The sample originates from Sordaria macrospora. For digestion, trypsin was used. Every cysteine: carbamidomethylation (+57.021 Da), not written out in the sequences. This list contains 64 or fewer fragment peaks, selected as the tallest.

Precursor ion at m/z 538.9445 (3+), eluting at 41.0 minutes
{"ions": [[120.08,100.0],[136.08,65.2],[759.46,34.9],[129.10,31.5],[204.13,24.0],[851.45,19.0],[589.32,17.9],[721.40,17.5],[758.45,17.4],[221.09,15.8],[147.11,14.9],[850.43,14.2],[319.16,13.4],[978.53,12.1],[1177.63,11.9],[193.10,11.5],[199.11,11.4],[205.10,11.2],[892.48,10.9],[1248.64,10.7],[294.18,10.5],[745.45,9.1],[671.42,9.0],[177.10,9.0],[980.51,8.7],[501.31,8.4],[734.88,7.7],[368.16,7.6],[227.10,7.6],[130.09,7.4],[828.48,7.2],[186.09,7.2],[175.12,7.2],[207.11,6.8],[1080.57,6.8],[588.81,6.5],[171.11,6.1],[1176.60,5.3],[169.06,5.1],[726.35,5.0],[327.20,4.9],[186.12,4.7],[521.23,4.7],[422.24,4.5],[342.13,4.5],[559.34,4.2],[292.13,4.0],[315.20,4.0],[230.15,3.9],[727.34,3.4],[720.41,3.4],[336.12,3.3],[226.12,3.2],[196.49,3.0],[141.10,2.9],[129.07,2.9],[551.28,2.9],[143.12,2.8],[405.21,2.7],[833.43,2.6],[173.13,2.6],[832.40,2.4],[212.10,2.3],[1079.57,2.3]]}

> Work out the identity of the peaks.
- 147.11: y1 +K
- 294.18: y2 +F
- 422.24: y3 +Q
- 551.28: y4 +E
- 850.43: y7 +EGL
- 978.53: y8 +K
- 1079.57: y9 +T
- 588.81: y10^2 +P
- 205.10: b2 +FG
- 368.16: b3 +Y
- 129.10: y1-H2O
- 130.09: y1-NH3
- 405.21: y3-NH3
- 726.35: b13-NH3^2
- 177.10: a2
- 143.12: internal GL-CO
- 171.11: internal GL
- 193.10: internal GY-CO
- 199.11: internal PT
- 221.09: internal GY
- 230.15: internal TK
- 292.13: internal GYA
- 327.20: internal PTK
- 120.08: Imm-F
- 136.08: Imm-Y

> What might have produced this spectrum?
FGYAPTKEGLEQFK
Match confidence: 99%

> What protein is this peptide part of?
Uncharacterized protein (SMACR_07629, A0A8S8ZY39), residues 328 to 341.

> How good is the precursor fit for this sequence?
Error +1.7 ppm vs. calculated m/z 538.9436.

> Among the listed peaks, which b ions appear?
b2 and b3.

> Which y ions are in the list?
y1, y2, y3, y4, y7, y8, y9 and y10.